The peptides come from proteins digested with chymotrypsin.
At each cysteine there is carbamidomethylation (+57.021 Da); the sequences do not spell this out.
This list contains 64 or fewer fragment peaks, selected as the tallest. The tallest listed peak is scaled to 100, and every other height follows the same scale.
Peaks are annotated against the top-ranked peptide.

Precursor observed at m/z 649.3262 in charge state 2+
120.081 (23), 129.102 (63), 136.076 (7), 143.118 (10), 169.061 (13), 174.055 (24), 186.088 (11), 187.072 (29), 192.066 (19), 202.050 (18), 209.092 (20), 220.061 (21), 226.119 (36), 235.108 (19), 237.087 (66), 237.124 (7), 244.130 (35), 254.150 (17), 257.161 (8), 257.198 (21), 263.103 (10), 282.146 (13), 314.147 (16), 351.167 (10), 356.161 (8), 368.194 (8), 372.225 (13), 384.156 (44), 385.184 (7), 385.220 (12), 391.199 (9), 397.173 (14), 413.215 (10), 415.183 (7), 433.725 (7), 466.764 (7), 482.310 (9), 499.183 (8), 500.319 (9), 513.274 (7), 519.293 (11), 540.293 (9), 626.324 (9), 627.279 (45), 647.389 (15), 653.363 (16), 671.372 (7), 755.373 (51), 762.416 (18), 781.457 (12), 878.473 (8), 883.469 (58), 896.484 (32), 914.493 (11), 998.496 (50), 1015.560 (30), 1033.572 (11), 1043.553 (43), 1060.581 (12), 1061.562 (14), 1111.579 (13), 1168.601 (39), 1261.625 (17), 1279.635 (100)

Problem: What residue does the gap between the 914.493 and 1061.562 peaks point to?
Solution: The residue mass of phenylalanine (F) is 147.068, which matches the gap of 147.069.

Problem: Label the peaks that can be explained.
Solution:
y1 237.087
y2 384.156
y3 499.183
y4 627.279
y5 755.373
y6 883.469
y7 998.496
y8 1111.579
y9 1168.601
b2 187.072
b4 415.183
b6 671.372
b8 914.493
b9 1061.562
y6-17^2+ 433.725
b2-18 169.061
b3-18 282.146
b4-18 397.173
b6-18 653.363
b7-18 781.457
b8-18 896.484
b9-18 1043.553
a9 1033.572
internal DF-28 235.108
internal DK 244.130
internal KK 257.198
internal DF 263.103
internal DKK 372.225
internal KDF 391.199
internal DKKK 500.319
internal KKDF 519.293
imm F 120.081

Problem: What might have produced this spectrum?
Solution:
- EGLDKKKDFW(+31.99), 90%

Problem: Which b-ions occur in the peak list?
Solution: b2, b4, b6, b8 and b9.